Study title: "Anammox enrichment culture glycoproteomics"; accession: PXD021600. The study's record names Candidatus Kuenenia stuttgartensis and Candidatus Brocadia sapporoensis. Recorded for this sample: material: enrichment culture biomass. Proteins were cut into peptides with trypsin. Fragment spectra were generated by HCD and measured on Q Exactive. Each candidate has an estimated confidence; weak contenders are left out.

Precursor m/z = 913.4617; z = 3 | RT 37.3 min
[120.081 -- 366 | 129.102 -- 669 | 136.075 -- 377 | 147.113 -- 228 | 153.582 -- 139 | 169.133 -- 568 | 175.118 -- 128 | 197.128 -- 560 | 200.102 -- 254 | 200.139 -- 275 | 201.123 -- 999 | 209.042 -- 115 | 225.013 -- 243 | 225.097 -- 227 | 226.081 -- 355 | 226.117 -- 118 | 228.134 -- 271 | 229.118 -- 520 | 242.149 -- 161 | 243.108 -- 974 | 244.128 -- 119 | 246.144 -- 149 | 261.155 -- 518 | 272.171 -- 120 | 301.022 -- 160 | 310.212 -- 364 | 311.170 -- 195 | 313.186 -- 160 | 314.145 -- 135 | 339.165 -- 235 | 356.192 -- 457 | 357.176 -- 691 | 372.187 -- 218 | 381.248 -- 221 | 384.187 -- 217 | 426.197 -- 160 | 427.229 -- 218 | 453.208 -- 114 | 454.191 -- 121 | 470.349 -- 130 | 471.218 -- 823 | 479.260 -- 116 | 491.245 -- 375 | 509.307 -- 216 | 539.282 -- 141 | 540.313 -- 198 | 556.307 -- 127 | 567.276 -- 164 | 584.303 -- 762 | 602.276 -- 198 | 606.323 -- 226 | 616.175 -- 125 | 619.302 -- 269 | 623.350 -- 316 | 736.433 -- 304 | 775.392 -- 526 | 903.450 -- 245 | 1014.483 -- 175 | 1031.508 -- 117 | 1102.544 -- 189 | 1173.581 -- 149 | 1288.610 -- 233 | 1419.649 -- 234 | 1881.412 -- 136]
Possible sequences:
1. DIQNIPVLAQNIMDAAQQGVQTENK, probability 0.99
Monoisotopic mass: 2737.3705 Da
Mass error: -2.6 ppm
Intensity explained: 76%
Backbone bonds with an ion: 15 of 24
Taxon: Kuenenia stuttgartiensis
Stretches of unproven order: D1-I2, P6-I12, G19-V20, T22-E23
Peak labels:
ion	m/z
y(1)	147.113
y(2)	261.155
y(4)	491.245
y(5)	619.302
y(7)	775.392
y(8)	903.450
y(9)	1031.508
y(10)	1102.544
y(11)	1173.581
y(12)	1288.610
y(13)	1419.649
b(2)	229.118
b(3)	357.176
b(4)	471.218
b(5)	584.303
y(1)-H2O	129.102
y(2)-NH3	244.128
y(3)-H2O	372.187
y(5)-NH3	602.276
y(9)-NH3	1014.483
b(3)-H2O	339.165
b(4)-H2O	453.208
b(4)-NH3	454.191
b(5)-NH3	567.276
a(2)	201.123
a(5)	556.307
internal PV-CO	169.133
internal PV	197.128
internal AQ	200.102
internal NI-CO	200.139
internal NI	228.134
internal IQ	242.149
internal QN	243.108
internal IPV	310.212
internal LAQ	313.186
internal AQN	314.145
internal IQN	356.192
internal PVLA	381.248
internal LAQN	427.229
internal PVLAQ	509.307
internal PVLAQN	623.350